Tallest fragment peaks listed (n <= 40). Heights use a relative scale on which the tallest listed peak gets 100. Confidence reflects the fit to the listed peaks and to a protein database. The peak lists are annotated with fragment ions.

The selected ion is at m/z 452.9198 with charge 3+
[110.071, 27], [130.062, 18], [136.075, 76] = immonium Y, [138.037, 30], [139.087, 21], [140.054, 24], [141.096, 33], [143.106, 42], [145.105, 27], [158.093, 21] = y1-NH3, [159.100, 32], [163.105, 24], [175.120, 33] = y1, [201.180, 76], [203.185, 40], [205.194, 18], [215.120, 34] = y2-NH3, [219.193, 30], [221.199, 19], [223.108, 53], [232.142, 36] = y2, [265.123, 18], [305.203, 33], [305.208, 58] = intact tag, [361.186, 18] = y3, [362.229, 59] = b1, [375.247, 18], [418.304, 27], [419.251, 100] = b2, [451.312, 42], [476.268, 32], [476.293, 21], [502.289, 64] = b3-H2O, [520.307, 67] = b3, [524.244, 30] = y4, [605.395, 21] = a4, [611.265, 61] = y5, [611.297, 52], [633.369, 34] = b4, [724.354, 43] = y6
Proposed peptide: (+304.21)-GGTLISYEGR
ID confidence: secure
PTMs: an iTRAQ 8-plex tag on the N-terminus
Calculated monoisotopic mass: 1355.7352 Da
Mass error: +1.8 ppm
Intensity explained: 50%
Cleavages seen: 9 of 9
Precursor neutral mass: 1355.738 Da

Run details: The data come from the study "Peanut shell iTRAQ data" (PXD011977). Origin (species): Arachis hypogaea. The sample: run type: fraction series; material: shell; extract: high-pH reversed-phase peptide fraction; itraq channels: mixed treatment conditions. The digesting enzyme was trypsin. What were the spectra measured on? TripleTOF 5600.